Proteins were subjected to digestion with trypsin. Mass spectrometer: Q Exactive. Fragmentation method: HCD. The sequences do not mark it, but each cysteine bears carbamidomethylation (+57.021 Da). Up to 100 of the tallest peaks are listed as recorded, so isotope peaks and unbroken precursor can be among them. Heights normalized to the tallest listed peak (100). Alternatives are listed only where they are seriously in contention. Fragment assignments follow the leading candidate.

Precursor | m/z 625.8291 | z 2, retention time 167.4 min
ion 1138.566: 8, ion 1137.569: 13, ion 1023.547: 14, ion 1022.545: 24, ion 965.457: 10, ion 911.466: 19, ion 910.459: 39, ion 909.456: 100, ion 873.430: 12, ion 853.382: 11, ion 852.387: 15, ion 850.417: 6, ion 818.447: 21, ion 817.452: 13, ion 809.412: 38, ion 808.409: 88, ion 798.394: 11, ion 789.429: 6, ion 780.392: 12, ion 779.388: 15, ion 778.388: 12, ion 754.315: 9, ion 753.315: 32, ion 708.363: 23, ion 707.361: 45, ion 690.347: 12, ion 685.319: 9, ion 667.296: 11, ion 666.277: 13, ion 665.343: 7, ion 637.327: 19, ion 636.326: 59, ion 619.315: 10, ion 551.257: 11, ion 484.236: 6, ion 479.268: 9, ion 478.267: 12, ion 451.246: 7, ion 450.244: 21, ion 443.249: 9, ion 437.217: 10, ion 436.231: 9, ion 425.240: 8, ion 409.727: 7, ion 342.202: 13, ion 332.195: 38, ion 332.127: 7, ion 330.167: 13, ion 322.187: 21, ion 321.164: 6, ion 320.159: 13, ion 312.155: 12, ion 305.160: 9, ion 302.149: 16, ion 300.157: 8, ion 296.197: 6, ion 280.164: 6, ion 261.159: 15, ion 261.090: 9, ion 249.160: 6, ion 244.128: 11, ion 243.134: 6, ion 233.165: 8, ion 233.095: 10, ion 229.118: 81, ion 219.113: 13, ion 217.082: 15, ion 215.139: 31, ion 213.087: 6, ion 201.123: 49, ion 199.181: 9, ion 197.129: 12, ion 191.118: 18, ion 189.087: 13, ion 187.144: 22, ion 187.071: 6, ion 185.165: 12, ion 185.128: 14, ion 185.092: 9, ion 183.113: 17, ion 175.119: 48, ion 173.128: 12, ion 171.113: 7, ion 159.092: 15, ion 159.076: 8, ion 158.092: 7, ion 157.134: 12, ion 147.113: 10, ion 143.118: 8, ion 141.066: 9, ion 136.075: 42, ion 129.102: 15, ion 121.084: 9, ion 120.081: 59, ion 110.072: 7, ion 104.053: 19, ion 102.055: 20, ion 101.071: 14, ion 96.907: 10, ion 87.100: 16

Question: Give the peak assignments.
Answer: 175.119 (y1), 322.187 (y2), 450.244 (y3), 636.326 (y4), 707.361 (y5), 808.409 (y6), 909.456 (y7), 1022.545 (y8), 1137.569 (y9), 229.118 (b2), 342.202 (b3), 443.249 (b4), 158.092 (y1-NH3), 305.160 (y2-NH3), 425.240 (b4-H2O), 201.123 (a2), 187.144 (IT-CO internal), 197.129 (IT-H2O internal), 215.139 (IT internal), 312.155 (DIT-H2O internal), 330.167 (DIT internal), 101.071 (Imm-Q), 120.081 (Imm-F), 159.092 (Imm-W), 121.084 (Imm-F iso1), 451.246 (y3 iso1), 637.327 (y4 iso1), 708.363 (y5 iso1), 809.412 (y6 iso1), 910.459 (y7 iso1), 911.466 (y7 iso2), 1023.547 (y8 iso1), 1138.566 (y9 iso1)

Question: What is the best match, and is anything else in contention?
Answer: LDITTAWQFR
How sure: almost certain
Alternatives: -

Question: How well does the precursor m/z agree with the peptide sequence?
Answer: From the calculated m/z, 625.8300, an error of -1.5 ppm follows.